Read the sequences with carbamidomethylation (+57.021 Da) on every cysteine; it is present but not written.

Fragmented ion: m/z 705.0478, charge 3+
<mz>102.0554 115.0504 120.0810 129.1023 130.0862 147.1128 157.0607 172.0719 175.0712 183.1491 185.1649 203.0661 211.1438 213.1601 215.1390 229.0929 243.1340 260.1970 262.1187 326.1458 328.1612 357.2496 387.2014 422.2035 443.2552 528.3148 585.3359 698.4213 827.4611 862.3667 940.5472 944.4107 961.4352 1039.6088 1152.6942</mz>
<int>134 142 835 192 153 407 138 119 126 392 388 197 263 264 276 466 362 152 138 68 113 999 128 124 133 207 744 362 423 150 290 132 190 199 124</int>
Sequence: SDFNGLNNVLVIELGGNPLK
Confidence: secure, 99%
Lower-ranked matches: -
Modified residues: none
Theoretical neutral mass: 2112.1215 Da
Precursor error: +0.0 ppm
Intensity explained: 95%
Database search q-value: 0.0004
Source protein: Decorin (Dcn, P28654)
Order not shown by the fragments: S1-D2, F3-N8, G16-N17
Fragment annotation:
102.06	E immonium
115.05	internal GG
120.08	F immonium
129.10	y_1-H2O
130.09	y_1-NH3
147.11	y_1
172.07	internal NG
175.07	a_2
183.15	internal PL-CO
185.16	internal VL-CO
203.07	b_2
211.14	internal PL
213.16	internal VL
215.14	internal IE-CO
229.09	internal NN
243.13	internal IE
260.20	y_2
262.12	internal FN
326.15	internal GGNP
328.16	internal NNV
357.25	y_3
528.31	y_5
585.34	y_6
698.42	y_7
827.46	y_8
862.37	b_8
940.55	y_9
944.41	b_9-NH3
961.44	b_9
1039.61	y_10
1152.69	y_11

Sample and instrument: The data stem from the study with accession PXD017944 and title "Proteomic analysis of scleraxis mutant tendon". This one is from Mus musculus. Recorded for this sample: material: plantaris tendon; genotype: scleraxis mutant; treatment: mechanical overload; time: 7 days overload; extract: 4 M guanidine-HCl soluble fraction. Proteins were cut into peptides with trypsin. The spectra were recorded on Q Exactive.